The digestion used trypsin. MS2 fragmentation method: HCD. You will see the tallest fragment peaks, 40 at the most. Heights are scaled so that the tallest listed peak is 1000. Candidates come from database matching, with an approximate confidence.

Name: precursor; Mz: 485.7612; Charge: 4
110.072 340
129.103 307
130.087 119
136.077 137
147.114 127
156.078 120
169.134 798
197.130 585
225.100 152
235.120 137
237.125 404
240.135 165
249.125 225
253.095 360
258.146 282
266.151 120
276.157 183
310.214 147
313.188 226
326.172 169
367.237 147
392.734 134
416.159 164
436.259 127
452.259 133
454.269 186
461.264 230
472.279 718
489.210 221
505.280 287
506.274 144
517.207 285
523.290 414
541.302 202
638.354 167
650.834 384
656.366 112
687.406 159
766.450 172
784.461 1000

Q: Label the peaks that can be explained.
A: 147.114 (y1 +K), 276.157 (y2 +E), 472.279 (y4 +PV), 687.406 (y6 +SK), 784.461 (y7 +P), 392.734 (y7^2), 461.264 (y8^2 +H), 650.834 (y11^2 +TYD), 197.130 (b2 +PV), 310.214 (b3 +I), 367.237 (b4 +G), 454.269 (b5 +S), 541.302 (b6 +S), 129.103 (y1-H2O), 130.087 (y1-NH3), 258.146 (y2-H2O), 766.450 (y7-H2O), 452.259 (y8-H2O^2), 436.259 (b5-H2O), 523.290 (b6-H2O), 169.134 (a2), 225.100 (int. DH-CO), 235.120 (int. HP), 253.095 (int. DH), 313.188 (int. PSK), 326.172 (int. PVE), 416.159 (int. YDH), 517.207 (int. TYDH), 638.354 (int. PSKPVE), 110.072 (imm(H)), 136.077 (imm(Y))

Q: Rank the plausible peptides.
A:
- PVIGSSVTYDHPSKPVEK (99%)

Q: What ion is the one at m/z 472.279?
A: The ion y4 gives the peak at m/z 472.279; it corresponds to the last 4 residues (PVEK), charge 1+.

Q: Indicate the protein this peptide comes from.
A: Beta-galactosidase (GLB1, P16278), residues 642 to 659.

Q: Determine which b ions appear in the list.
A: b2, b3, b4, b5 and b6.